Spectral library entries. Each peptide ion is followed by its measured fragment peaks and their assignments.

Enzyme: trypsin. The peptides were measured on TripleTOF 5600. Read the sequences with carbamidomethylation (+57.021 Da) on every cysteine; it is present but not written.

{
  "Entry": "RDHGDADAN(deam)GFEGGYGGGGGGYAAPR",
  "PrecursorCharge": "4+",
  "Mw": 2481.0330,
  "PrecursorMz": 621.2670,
  "peaks": [[414.244, 100, "y4"], [136.076, 80, "imm. Y"], [767.313, 52, "b7"], [919.437, 45, "y11"], [120.082, 42, "imm. F"], [1400.550, 41, "b14"], [691.344, 39, "y7"], [581.244, 37, "b5"], [343.210, 36, "y3"], [748.374, 35, "y8"], [862.418, 35, "y10"], [634.328, 32, "y6"], [577.305, 31, "y5"], [805.401, 31, "y9"], [838.342, 31, "b8"], [255.141, 29, "y2-NH3"], [953.377, 28, "b9"], [1010.392, 23, "b10"], [272.173, 20, "y2"], [767.300, 17], [175.117, 14, "y1"], [1535.598, 14], [110.073, 14, "imm. H"], [1010.398, 13], [782.309, 12, "b15^2"], [419.242, 11], [652.269, 10, "b6"], [409.196, 10, "b3"], [277.125, 10], [672.276, 10, "b13^2"], [579.233, 9, "b11^2"], [233.090, 9], [1286.497, 9, "b12"], [685.297, 9], [229.095, 8, "internal-GGGG"], [292.123, 8], [663.275, 8], [992.368, 8, "b10-H2O"], [421.183, 8], [1082.481, 8, "y12"]]
}
Estimated confidence: 0.95